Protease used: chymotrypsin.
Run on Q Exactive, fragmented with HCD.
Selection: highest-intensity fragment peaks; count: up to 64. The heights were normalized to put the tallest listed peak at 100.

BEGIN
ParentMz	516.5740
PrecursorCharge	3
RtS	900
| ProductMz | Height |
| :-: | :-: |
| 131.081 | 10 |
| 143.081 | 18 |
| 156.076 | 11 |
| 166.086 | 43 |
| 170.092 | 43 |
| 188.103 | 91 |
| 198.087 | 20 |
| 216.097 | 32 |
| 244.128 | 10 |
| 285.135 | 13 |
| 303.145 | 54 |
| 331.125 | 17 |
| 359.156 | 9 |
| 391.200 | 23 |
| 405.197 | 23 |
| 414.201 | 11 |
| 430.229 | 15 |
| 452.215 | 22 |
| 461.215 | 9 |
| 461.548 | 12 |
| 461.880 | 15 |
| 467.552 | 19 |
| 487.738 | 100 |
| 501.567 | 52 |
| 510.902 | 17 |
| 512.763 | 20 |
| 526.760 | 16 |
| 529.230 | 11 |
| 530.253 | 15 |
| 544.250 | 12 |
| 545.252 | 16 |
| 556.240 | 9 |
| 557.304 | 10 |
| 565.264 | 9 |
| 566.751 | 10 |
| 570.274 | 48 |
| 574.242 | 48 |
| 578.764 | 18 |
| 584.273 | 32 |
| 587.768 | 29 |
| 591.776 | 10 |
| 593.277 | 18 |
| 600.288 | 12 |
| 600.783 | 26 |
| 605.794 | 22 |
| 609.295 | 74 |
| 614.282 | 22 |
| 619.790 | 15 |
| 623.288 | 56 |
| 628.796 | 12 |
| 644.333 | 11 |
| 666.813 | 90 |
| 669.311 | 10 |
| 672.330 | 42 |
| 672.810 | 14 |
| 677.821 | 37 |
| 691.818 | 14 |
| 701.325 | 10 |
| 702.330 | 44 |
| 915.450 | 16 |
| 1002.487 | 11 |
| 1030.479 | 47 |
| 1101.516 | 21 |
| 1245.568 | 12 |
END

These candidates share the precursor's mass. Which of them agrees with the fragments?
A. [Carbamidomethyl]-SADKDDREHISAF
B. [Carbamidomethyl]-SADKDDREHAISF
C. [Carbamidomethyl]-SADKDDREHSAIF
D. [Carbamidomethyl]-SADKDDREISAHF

Option D: [Carbamidomethyl]-SADKDDREISAHF. A count of matched b and y ions gives 12 for A, 12 for B, 12 for C and 17 for D.

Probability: 0.85
Assigned peaks: y(1) at 166.086, y(2) at 303.145, y(4) at 461.215, y(7)^2 at 430.229, y(8)^2 at 487.738, y(9)^2 at 545.252, y(10)^2 at 609.295, y(11)^2 at 666.813, y(12)^2 at 702.330, b(2) at 216.097, b(3) at 331.125, b(5) at 574.242, b(9)^2 at 544.250, b(10)^2 at 587.768, b(11) at 1245.568, b(11)^2 at 623.288, b(12)^2 at 691.818, y(2)-H2O at 285.135, y(10)-H2O^2 at 600.288, y(10)-NH3^2 at 600.783, b(2)-H2O at 198.087, b(5)-H2O at 556.240, b(10)-H2O^2 at 578.764, b(11)-H2O^2 at 614.282, a(2) at 188.103, precursor-NH3^3 at 510.902, int DK at 244.128, int DKD at 359.156